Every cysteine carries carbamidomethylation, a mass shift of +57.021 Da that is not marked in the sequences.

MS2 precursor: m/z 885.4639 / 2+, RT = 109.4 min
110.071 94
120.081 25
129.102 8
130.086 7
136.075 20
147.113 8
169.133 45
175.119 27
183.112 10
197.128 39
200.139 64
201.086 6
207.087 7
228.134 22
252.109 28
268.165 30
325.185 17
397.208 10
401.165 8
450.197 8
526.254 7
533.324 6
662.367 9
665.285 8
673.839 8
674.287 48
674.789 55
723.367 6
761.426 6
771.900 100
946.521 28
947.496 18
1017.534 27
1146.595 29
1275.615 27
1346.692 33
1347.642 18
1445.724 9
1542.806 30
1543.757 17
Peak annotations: 169.133 (int PV-CO); 175.119 (y(1)); 197.128 (int PV); 200.139 (a(2)); 201.086 (int AE); 228.134 (b(2)); 268.165 (int PVA); 325.185 (b(3)); 397.208 (int PVAE); 401.165 (int AEQ(deam)A); 533.324 (y(4)); 662.367 (y(5)); 673.839 (y(12)++); 723.367 (y(13)++); 761.426 (y(6)); 771.900 (y(14)++); 946.521 (y(8)); 1017.534 (y(9)); 1146.595 (y(10)); 1275.615 (y(11)); 1346.692 (y(12)); 1445.724 (y(13)); 1542.806 (y(14))
Peptide: NLPVAEQ(deam)AGQVEMVKR 90%; else NLPVAEQAGQ(deam)VEMVKR 10%
Modified residues: deamidation on Q7 | Calculated mass: 1768.9142 Da | Precursor error: -0.5 ppm | Explained intensity: 60% | Bonds covered: 11 of 15 | Measured neutral mass: 1768.913 Da | Residues the ladder does not order: N1-L2, G9-Q10, M13-K15

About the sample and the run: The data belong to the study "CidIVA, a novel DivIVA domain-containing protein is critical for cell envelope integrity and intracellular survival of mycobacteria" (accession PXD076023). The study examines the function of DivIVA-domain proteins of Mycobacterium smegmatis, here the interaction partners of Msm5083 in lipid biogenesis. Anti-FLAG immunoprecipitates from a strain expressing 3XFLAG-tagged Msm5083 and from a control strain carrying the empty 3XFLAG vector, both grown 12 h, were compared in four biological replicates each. Sample conditions: organism: Mycobacterium smegmatis; material: cell lysate immunoprecipitate; treatment: anti-FLAG pull-down; time: 12 h growth. Proteins were proteolysed with trypsin. Measured on orbitrap (HCD).